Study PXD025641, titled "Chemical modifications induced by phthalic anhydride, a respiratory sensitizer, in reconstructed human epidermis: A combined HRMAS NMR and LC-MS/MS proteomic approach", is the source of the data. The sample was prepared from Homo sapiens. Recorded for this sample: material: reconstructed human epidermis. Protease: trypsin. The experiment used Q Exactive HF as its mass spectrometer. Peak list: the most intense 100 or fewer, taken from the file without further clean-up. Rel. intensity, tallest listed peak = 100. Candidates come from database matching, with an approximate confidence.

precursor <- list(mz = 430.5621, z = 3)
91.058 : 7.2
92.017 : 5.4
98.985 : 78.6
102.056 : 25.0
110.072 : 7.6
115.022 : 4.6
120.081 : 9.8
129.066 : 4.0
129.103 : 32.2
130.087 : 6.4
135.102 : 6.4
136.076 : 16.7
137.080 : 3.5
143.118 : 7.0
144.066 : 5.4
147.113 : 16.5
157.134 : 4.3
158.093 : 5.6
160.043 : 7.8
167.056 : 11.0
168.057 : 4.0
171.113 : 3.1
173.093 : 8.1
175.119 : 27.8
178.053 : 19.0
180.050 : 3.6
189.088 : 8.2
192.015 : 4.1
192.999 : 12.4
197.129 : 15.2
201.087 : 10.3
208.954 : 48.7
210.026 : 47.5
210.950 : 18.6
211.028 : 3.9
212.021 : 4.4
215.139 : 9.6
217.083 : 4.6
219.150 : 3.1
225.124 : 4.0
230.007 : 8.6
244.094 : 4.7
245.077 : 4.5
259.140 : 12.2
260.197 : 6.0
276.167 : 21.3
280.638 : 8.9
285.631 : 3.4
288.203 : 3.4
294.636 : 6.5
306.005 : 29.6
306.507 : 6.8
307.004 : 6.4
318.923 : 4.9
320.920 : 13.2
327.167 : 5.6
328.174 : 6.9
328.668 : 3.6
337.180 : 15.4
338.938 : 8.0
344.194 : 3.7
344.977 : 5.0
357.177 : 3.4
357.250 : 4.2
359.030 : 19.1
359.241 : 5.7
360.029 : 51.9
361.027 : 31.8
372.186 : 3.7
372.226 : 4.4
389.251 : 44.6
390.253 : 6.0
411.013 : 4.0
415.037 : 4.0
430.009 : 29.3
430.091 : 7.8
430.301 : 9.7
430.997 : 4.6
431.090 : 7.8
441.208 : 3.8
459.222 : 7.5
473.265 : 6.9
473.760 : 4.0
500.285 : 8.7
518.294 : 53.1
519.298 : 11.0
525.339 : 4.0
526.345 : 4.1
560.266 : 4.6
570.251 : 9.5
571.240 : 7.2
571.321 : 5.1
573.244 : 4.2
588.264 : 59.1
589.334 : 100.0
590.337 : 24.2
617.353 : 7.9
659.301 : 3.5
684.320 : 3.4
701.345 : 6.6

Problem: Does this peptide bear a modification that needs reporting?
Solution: The answer is no.

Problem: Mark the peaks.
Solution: Imm-E 102.056; y1-NH3 158.093; b3^2 173.093; y1 175.119; a2 189.088; b2 217.083; y2-NH3 259.140; y2 276.167; b5-H2O^2 285.631; b5^2 294.636; b3-H2O 327.167; TKN internal 344.194; NEI internal 357.177; KNE internal 372.186; y3-NH3 372.226; y3 389.251; y3+i 390.253; b4-H2O 441.208; b4 459.222; y4-H2O 500.285; y4 518.294; y4+i 519.298; a5 560.266; b5-H2O 570.251; b5-NH3 571.240; y5-H2O 571.321; b5 588.264; y5 589.334; y5+i 590.337; b6-NH3 684.320; b6 701.345

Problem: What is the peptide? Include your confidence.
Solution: DTKNEIAELTR
Assignment confidence: almost certain

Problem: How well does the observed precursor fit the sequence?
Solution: From the calculated m/z, 430.5614, an error of +1.7 ppm follows.

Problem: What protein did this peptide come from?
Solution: Keratin, type II cytoskeletal 79 (KRT79, Q5XKE5), residues 357 to 367.